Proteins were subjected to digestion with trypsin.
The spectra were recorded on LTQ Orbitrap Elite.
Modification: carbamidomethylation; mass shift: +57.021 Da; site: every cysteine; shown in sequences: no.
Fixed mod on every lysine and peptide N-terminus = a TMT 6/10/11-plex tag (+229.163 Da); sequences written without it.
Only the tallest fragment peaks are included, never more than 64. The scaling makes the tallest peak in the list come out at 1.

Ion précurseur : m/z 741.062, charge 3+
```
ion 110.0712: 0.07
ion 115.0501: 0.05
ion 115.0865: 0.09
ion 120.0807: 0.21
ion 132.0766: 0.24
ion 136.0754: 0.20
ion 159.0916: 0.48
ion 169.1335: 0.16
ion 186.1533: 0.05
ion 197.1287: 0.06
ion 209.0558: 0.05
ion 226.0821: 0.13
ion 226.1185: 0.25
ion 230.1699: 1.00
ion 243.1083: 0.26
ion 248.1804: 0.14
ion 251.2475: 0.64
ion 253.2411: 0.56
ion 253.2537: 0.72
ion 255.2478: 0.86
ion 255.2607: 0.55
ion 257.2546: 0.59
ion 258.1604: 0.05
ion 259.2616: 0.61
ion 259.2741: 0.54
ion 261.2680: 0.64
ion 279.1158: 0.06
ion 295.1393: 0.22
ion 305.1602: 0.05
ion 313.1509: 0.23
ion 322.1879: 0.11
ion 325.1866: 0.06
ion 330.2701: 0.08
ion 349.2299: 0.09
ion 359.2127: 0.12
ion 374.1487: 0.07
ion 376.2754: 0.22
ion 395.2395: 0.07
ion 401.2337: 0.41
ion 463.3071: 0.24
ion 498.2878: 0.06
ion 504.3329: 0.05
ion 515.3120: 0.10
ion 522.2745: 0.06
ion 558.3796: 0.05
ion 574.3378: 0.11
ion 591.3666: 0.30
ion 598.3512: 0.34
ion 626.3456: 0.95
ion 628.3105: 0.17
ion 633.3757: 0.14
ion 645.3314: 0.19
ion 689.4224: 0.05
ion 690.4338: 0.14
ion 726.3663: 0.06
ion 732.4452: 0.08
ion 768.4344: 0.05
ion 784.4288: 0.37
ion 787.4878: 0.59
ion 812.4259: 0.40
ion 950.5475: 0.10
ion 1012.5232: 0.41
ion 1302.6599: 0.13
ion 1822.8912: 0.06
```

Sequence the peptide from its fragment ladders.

The neutral mass calculated from the precursor m/z 741.062 and charge 3+ is 2220.164 Da.

y series read C-terminus first; origin at water plus a proton (19.018):
y1 376.2754: +357.2576 = K(+229.16)
y2 463.3071: +87.0317 = S
y3 591.3666: +128.0595 = Q
y4 690.4338: +99.0672 = V
y5 787.4878: +97.0540 = P
y6 950.5475: +163.0597 = Y
From the end of the y ladder to the whole peptide (MH+): 1270.62 = a gap (residues unknown)

b ions, from the N-terminus, starting at a proton (1.007):
b2 401.2337: +400.2264 = possibly G + N, after taking off the terminal +229.16
b3 498.2878: +97.0541 = P
b4 626.3456: +128.0578 = Q
b5 812.4259: +186.0803 = W

From b 812.4259, y 950.5475 and the neutral mass: 459.21 = a gap (residues unknown)

The steps fix {400.2264}PQW{459.21}YPVQSK, where a mass stands for residues that they leave open.

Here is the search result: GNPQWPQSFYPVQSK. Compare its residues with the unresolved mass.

Gap 400.2264 -> [+229.1629]-GN (400.227)
Gap 459.21 -> PQSF (459.212)
Its calculated mass is 2220.173 Da, and the precursor gives 2220.164.

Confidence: 99%
Explained peaks: immonium F 120.0807, immonium Y 136.0754, immonium W 159.0916, whole tag 230.1699, internal PQS-H2O 295.1393, internal PQS 313.1509, internal PVQ 325.1866, y1 376.2754, b2 401.2337, y2 463.3071, b3 498.2878, y3-NH3 574.3378, y3 591.3666, a4 598.3512, b4 626.3456, y4 690.4338, a5 784.4288, y5 787.4878, b5 812.4259, y6 950.5475